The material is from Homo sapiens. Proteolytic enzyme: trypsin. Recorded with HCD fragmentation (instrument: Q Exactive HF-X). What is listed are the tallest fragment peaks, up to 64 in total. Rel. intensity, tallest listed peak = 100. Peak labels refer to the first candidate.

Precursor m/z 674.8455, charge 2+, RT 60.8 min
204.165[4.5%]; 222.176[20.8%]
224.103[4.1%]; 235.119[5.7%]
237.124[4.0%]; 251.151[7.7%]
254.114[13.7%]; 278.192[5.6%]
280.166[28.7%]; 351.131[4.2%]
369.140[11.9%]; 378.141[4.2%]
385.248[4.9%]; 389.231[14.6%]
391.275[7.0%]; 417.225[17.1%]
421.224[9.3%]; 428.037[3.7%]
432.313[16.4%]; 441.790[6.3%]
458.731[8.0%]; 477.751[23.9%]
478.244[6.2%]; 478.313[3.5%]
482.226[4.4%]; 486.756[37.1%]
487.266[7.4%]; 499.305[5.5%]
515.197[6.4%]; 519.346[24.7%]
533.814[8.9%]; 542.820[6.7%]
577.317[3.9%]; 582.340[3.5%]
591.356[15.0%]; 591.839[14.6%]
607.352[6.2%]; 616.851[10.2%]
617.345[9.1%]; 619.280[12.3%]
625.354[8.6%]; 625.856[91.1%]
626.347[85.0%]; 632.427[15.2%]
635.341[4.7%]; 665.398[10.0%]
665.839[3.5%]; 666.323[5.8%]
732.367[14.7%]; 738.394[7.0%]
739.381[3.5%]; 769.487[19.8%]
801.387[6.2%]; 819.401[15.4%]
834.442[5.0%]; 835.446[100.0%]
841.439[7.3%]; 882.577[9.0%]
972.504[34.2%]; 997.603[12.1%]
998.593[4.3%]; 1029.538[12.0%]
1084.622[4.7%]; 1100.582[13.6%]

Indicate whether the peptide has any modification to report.
Yes, modified as follows: phosphorylation on S1 and a SILAC label on K12.

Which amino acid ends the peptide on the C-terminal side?
Lysine, written K.

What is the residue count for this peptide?
It has 12 residues.

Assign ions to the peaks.
y2 +AK[Label:2H(4)] (222.176); y4 +PL (432.313); y5 +S (519.346); y6 +I (632.427); y7 +H (769.487); y7 2+ (385.248); y8 +L (882.577); y8 2+ (441.790); y9 +D (997.603); y9 2+ (499.305); y10 2+ +S (542.820); y2-H2O (204.165); y10-H2O 2+ (533.814); y11-H2O 2+ (582.340); b3-H3PO4 (254.114); b4-H3PO4 (369.140); b5-H3PO4 (482.226); b6-H3PO4 (619.280); b7-H3PO4 (732.367); b8-H3PO4 (819.401); b9-H3PO4 2+ (458.731); b10-H3PO4 (1029.538); b11-H3PO4 (1100.582); precursor-H3PO4 2+ (625.856); precursor-H2O 2+ (665.839); int(LH) (251.151)

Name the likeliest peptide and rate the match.
- S[Phospho]PSDLHISPLAK[Label:2H(4)] | fairly confident
- SPS[Phospho]DLHISPLAK[Label:2H(4)] | doubtful
The fragments leave the site open.

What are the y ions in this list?
y2, y4, y5, y6, y7, y8, y9 and y10.

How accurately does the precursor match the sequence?
Theory gives m/z 674.8441; the error is then +2.0 ppm.